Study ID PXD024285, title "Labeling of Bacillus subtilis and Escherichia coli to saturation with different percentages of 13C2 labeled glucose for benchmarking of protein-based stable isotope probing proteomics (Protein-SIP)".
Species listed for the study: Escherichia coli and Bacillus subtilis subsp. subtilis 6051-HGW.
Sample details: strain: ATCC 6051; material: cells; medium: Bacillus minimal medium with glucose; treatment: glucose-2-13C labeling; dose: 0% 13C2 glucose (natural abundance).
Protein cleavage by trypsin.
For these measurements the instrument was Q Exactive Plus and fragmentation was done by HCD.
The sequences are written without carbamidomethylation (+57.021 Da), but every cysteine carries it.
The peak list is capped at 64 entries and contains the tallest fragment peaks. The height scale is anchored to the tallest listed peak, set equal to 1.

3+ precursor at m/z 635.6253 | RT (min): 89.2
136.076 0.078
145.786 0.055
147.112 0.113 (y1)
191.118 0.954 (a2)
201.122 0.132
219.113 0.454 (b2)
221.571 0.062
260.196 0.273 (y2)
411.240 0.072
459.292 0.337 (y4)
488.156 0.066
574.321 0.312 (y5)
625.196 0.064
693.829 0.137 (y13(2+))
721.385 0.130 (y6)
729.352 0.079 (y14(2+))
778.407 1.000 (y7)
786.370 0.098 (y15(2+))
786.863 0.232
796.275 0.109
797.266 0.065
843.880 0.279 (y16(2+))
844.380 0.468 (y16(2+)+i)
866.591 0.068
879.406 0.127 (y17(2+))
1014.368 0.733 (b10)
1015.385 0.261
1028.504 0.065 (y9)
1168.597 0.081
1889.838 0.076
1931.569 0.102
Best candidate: FADNAADTADIGFDAQLK + a sodium ion in place of a proton (+21.982 Da) (site open) [90%]
Protein match: Flagellin (hag, P02968)
Taxon: Bacillus subtilis
Precursor neutral mass: 1903.854 Da